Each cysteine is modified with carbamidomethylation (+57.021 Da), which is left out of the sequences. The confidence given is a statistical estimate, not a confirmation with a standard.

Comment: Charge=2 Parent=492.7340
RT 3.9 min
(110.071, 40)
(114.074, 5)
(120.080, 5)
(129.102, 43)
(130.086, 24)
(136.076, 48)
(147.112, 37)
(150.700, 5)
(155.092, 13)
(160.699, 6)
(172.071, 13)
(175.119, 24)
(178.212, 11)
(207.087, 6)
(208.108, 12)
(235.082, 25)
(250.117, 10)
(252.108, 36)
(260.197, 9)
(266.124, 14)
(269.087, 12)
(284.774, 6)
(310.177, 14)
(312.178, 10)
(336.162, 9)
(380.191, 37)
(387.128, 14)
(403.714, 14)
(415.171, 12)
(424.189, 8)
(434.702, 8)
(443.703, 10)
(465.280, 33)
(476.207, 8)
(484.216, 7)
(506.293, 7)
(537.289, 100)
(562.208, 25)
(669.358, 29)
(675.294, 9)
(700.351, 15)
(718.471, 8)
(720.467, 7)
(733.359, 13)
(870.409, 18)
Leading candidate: NHYM(ox)LYK
Match confidence: confident
Molecular formula: C45H65N11O12S
Theoretical neutral mass: 983.4535 Da
Matched intensity: 48%
Backbone bonds with an ion: 6 of 6
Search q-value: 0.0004
Precursor neutral mass: 983.453 Da
Order not shown by the fragments: none
Interpreted peaks: 147.11 y1, 310.18 y2, 733.36 y5, 870.41 y6, 252.11 b2, 415.17 b3, 562.21 b4, 675.29 b5, 129.10 y1-H2O, 130.09 y1-NH3, 506.29 y4-CH4SO, 669.36 y5-CH4SO, 235.08 b2-NH3, 484.22 p-NH3++, 424.19 int YM(ox)L, 110.07 imm. H, 136.08 imm. Y

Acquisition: Experimental condition: material: cells. The peptides result from digestion with trypsin. Spectrometer: Orbitrap Fusion Lumos.